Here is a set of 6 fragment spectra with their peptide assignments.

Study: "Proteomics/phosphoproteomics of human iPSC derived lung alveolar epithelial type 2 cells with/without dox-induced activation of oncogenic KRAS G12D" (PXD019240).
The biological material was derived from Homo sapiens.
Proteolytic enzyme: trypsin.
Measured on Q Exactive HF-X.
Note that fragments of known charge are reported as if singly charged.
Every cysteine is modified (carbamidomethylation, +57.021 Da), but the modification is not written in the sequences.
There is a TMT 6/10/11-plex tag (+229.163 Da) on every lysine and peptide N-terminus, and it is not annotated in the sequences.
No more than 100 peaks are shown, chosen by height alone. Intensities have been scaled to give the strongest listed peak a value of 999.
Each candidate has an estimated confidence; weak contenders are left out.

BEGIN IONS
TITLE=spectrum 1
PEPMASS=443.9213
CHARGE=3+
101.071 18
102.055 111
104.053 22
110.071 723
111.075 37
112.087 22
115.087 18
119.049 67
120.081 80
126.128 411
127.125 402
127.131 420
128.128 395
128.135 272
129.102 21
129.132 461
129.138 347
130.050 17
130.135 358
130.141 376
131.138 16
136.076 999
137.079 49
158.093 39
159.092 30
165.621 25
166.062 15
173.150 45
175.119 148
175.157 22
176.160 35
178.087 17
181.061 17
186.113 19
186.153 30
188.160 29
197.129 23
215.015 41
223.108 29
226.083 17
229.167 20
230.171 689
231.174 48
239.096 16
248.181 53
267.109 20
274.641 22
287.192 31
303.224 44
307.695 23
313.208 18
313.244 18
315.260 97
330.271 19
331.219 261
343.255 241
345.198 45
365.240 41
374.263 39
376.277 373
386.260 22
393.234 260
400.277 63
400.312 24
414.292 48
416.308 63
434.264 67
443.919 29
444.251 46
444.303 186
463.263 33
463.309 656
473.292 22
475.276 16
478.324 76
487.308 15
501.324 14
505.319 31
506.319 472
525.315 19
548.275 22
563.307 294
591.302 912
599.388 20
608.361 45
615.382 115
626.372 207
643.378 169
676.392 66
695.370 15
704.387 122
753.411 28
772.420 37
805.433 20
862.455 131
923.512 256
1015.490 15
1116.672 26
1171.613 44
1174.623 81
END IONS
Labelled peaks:
mz,ion
376.277,y1
463.309,y2
626.372,y3
331.219,b1
591.302,b3
704.387,b4
608.361,y3-H2O
303.224,a1
434.264,a2
563.307,a3
676.392,a4
443.919,precursor 3+
102.055,immonium E
104.053,immonium M
136.076,immonium Y
230.171,tag ion
126.128,tag reporter
127.125,tag reporter
127.131,tag reporter
128.128,tag reporter
128.135,tag reporter
129.132,tag reporter
129.138,tag reporter
130.135,tag reporter
130.141,tag reporter
131.138,tag reporter
137.079,immonium Y M+1
231.174,tag ion M+1
444.251,precursor 3+ M+1
Possible identities:
- TMEIYSK | probable, 90%
Modified residues: only the fixed ones

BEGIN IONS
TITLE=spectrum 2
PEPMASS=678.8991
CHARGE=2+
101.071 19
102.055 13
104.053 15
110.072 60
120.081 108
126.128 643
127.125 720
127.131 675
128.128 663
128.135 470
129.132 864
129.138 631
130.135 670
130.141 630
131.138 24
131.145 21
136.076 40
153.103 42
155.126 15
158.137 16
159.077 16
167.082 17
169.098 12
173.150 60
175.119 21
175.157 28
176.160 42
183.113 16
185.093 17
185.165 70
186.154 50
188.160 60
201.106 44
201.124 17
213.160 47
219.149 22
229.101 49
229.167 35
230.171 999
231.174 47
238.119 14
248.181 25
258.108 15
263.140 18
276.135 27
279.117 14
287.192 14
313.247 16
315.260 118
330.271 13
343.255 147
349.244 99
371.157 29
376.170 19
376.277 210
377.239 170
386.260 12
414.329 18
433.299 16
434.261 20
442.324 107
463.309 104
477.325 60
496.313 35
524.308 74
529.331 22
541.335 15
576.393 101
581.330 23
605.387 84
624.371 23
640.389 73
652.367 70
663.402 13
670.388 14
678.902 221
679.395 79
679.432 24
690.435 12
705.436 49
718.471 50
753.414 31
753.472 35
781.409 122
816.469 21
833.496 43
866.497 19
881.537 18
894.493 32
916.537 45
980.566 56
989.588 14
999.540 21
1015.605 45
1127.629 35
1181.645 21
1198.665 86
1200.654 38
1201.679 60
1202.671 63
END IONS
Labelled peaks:
mz,ion
376.277,y1
463.309,y2
576.393,y3
705.436,y4
833.496,y5
980.566,y6
377.239,b1
524.308,b2
652.367,b3
781.409,b4
894.493,b5
816.469,y5-NH3
349.244,a1
496.313,a2
624.371,a3
753.414,a4
866.497,a5
670.388,precursor-NH3 2+
678.902,precursor 2+
101.071,immonium Q
102.055,immonium E
120.081,immonium F
230.171,tag ion
126.128,tag reporter
127.125,tag reporter
127.131,tag reporter
128.128,tag reporter
128.135,tag reporter
129.132,tag reporter
129.138,tag reporter
130.135,tag reporter
130.141,tag reporter
131.138,tag reporter
131.145,tag reporter
231.174,tag ion M+1
Possible identities:
- FFQELSK | confident, 99%
Modified residues: only the fixed ones

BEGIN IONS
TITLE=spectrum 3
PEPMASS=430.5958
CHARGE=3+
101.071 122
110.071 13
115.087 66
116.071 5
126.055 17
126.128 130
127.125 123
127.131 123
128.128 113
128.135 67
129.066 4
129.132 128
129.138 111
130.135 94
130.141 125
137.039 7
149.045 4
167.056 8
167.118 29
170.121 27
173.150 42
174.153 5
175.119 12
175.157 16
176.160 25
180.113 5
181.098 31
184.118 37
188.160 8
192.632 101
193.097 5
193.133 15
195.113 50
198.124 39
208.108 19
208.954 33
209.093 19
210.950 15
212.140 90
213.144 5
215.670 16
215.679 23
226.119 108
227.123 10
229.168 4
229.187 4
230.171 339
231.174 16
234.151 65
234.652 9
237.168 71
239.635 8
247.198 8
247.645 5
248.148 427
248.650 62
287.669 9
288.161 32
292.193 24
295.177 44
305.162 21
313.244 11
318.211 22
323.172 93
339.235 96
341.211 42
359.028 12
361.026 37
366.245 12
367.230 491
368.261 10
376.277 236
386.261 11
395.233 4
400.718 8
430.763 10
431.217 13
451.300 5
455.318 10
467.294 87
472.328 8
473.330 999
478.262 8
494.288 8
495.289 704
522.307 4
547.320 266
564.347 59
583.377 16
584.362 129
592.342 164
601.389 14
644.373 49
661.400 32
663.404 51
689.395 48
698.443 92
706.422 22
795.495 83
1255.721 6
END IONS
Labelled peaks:
mz,ion
376.277,y1
473.330,y2
237.168,y2 2+
601.389,y3
698.443,y4
795.495,y5
367.230,b1
184.118,b1 2+
495.289,b2
248.148,b2 2+
592.342,b3
689.395,b4
455.318,y2-H2O
583.377,y3-H2O
584.362,y3-NH3
341.211,y4-NH3 2+
478.262,b2-NH3
239.635,b2-NH3 2+
287.669,b3-H2O 2+
288.161,b3-NH3 2+
400.718,b5-NH3 2+
339.235,a1
467.294,a2
564.347,a3
661.400,a4
167.118,internal PP-CO
195.113,internal PP
198.124,internal QP-CO
226.119,internal QP
323.172,internal QPP
101.071,immonium Q
110.071,immonium H
230.171,tag ion
126.128,tag reporter
127.125,tag reporter
127.131,tag reporter
128.128,tag reporter
128.135,tag reporter
129.132,tag reporter
129.138,tag reporter
130.135,tag reporter
130.141,tag reporter
227.123,internal QP M+1
231.174,tag ion M+1
248.650,b2 2+ M+1
Possible identities:
- HQPPQPK | confident, 99%
Modified residues: only the fixed ones

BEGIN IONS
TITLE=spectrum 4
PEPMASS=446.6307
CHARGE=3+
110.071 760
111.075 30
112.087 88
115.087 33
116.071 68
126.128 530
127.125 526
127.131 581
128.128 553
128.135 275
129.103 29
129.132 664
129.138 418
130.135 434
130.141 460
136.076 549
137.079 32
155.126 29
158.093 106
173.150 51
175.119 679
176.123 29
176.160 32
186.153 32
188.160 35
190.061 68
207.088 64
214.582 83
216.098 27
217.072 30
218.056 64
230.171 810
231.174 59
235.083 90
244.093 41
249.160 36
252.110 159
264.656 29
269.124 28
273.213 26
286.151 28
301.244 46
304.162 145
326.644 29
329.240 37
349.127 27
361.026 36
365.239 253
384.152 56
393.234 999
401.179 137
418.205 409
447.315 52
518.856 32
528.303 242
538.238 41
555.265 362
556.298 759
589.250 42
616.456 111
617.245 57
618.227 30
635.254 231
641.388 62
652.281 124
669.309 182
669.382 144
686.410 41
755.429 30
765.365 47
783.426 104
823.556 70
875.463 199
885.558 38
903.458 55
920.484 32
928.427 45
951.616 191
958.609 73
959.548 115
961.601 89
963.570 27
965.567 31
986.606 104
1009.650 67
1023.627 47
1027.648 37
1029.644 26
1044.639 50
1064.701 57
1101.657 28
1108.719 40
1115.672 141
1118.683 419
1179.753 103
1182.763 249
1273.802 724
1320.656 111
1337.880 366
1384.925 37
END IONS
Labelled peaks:
mz,ion
175.119,y1
1009.650,y6
329.240,b1
823.556,b3
951.616,b4
1064.701,b5
158.093,y1-NH3
301.244,a1
1337.880,precursor
110.071,immonium H
112.087,immonium R-NH3
230.171,tag ion
126.128,tag reporter
127.125,tag reporter
127.131,tag reporter
128.128,tag reporter
128.135,tag reporter
129.132,tag reporter
129.138,tag reporter
130.135,tag reporter
130.141,tag reporter
111.075,immonium H M+1
176.123,y1 M+1
231.174,tag ion M+1
Possible identities:
- VHKQLVR | probable, 95%
Modified residues: only the fixed ones

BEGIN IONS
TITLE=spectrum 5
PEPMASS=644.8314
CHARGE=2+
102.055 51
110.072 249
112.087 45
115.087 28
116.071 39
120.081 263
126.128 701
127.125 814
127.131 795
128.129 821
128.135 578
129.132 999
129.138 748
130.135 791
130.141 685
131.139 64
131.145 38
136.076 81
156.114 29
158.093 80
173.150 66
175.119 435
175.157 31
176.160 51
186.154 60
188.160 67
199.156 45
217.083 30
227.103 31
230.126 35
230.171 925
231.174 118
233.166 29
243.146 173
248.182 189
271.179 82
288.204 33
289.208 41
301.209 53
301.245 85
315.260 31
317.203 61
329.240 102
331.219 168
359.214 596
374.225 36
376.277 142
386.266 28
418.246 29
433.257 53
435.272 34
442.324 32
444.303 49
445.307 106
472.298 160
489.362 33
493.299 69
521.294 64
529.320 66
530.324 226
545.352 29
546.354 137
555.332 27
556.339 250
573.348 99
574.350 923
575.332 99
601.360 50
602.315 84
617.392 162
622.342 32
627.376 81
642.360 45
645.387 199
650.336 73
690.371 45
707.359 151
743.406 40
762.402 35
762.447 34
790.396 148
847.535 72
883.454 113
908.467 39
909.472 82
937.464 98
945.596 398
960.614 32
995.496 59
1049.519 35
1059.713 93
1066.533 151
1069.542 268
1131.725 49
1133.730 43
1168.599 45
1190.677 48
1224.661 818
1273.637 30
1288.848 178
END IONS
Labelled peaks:
mz,ion
175.119,y1
288.204,y2
435.272,y3
317.203,b1
374.225,b2
521.294,b3
650.336,b4
707.359,b5
158.093,y1-NH3
271.179,y2-NH3
418.246,y3-NH3
575.332,y5-CH4SO
908.467,y8-CH4SO
790.396,b6-CH4SO
937.464,b7-CH4SO
289.208,a1
493.299,a3
622.342,a4
102.055,immonium E
112.087,immonium R-NH3
120.081,immonium F
230.171,tag ion
126.128,tag reporter
127.125,tag reporter
127.131,tag reporter
128.129,tag reporter
128.135,tag reporter
129.132,tag reporter
129.138,tag reporter
130.135,tag reporter
130.141,tag reporter
131.139,tag reporter
131.145,tag reporter
231.174,tag ion M+1
Possible identities:
- SGFEGM(ox)FIR | probable, 90%
Modified residues: oxidation on M6

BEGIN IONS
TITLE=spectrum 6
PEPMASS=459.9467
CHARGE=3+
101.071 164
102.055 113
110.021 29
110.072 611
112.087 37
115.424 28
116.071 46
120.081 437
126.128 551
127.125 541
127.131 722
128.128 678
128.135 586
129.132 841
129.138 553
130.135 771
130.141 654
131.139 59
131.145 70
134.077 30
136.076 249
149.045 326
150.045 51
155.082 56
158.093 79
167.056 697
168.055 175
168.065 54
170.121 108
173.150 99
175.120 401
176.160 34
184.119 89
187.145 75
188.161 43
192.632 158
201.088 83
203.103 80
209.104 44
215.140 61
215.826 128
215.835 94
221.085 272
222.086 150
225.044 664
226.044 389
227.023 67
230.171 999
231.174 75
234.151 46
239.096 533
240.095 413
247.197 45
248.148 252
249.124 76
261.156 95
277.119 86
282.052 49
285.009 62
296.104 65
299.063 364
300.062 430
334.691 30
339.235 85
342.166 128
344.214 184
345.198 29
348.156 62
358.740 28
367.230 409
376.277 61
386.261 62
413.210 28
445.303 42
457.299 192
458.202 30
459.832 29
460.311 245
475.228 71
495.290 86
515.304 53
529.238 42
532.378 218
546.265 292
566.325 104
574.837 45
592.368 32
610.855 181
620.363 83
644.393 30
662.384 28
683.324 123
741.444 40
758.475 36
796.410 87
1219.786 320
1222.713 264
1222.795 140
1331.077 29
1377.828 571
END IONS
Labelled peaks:
mz,ion
175.120,y1
532.378,y2
758.475,y4
344.214,b1
457.299,b2
620.363,b3
158.093,y1-NH3
644.393,y3-NH3
741.444,y4-NH3
592.368,a3
1377.828,precursor
102.055,immonium E
112.087,immonium R-NH3
136.076,immonium Y
230.171,tag ion
126.128,tag reporter
127.125,tag reporter
127.131,tag reporter
128.128,tag reporter
128.135,tag reporter
129.132,tag reporter
129.138,tag reporter
130.135,tag reporter
130.141,tag reporter
131.139,tag reporter
131.145,tag reporter
231.174,tag ion M+1
Possible identities:
- NLYPEKR | probable, 90%
Modified residues: only the fixed ones